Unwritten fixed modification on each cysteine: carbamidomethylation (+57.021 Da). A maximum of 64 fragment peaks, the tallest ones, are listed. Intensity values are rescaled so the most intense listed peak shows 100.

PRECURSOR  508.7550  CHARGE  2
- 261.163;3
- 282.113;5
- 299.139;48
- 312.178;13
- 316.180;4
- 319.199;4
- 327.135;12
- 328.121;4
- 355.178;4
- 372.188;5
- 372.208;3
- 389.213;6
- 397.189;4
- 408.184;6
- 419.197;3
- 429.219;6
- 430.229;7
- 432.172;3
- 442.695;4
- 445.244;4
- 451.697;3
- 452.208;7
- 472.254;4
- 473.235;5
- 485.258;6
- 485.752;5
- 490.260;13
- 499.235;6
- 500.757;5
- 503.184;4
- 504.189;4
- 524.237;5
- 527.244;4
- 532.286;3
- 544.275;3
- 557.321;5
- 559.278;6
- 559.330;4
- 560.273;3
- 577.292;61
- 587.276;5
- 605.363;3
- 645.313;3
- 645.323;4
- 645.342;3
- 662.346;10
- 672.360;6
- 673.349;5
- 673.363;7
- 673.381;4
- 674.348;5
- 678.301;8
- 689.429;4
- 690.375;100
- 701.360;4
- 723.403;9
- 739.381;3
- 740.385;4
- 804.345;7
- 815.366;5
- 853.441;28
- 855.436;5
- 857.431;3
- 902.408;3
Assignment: YYLSTQNK
Match confidence: secure, 99%
Mods: none
Molecular formula: C46H69N11O15
Monoisotopic mass: 1015.4975 Da
Intensity explained: 57%
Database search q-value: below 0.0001
Stretches of unproven order: Q6-K8
What each peak is:
299.14 → a2
327.14 → b2
372.19 → y3-NH3
389.21 → y3
430.23 → int LSTQ
472.25 → y4-H2O
473.24 → y4-NH3
490.26 → y4
527.24 → b4
559.28 → y5-H2O
577.29 → y5
672.36 → y6-H2O
673.35 → y6-NH3
690.38 → y6
853.44 → y7

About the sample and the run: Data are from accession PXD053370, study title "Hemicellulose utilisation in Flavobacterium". This sample is of Flavobacterium sp. F52 origin. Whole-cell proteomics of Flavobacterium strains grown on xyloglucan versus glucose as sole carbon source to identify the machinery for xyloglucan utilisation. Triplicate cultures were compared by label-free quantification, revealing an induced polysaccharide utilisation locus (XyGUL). Cultures harvested at mid-late growth, lysed by boiling in LDS buffer, single SDS-PAGE gel band excised, reduced/alkylated, trypsin digested; nanoLC-ESI-MS/MS on Orbitrap Fusion, 60 min gradient, 25 cm column; MaxQuant LFQ. Sample conditions: strain: DSM2064 (UW101); material: whole cells; medium: minimal A medium with xyloglucan. Protein cleavage by trypsin. The mass spectrometer used for acquisition was Orbitrap Fusion.